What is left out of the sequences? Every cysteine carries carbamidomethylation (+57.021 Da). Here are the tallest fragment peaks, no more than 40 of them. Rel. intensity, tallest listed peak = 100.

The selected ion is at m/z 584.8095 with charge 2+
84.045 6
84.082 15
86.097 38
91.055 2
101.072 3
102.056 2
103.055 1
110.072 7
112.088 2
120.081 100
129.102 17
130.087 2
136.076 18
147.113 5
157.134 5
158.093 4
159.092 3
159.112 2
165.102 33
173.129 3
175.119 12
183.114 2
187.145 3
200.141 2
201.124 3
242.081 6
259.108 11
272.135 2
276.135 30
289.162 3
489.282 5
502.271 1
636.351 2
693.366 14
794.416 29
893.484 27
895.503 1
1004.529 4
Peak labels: 120.081 imm(F); 86.097 imm(L/I); 276.135 b2+; 794.416 y8+; 893.484 y9+; 693.366 y7+; 175.119 y1+; 259.108 b2-NH3+; 84.045 imm(Q-NH3); 489.282 y5+; 158.093 y1-NH3+; 173.129 int. VT-CO; 101.072 imm(Q); 289.162 y3+; 201.124 int. VT; 636.351 y6+; 183.114 int. VT-H2O; 272.135 y3-NH3+; 112.088 imm(R-NH3); 502.271 y10-H2O++
First choice: FQVTGFSIGGR
Confidence: confident, 99%
Mods: none
Elemental formula: C53H81N15O15
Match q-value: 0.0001
Measured neutral mass: 1167.604 Da
Residues the ladder does not order: F1-Q2, S7-I8

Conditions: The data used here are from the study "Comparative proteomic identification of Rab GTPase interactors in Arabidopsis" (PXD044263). Organism of origin: Arabidopsis thaliana. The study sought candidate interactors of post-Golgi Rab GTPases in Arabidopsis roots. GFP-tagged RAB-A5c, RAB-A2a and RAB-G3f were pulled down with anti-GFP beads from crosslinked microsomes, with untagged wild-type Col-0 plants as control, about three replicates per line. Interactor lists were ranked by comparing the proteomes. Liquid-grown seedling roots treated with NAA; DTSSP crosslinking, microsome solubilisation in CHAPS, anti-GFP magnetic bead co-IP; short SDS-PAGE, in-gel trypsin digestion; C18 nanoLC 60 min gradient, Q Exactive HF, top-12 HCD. Sample details: strain: Col-0; material: roots; treatment: naphthyl acetic acid; dose: 5 µM; time: 3 days after treatment (17 days growth); medium: 0.3x Murashige and Skoog, 1% sucrose, liquid; extract: anti-GFP co-immunoprecipitation of crosslinked microsomes. Protein cleavage by trypsin.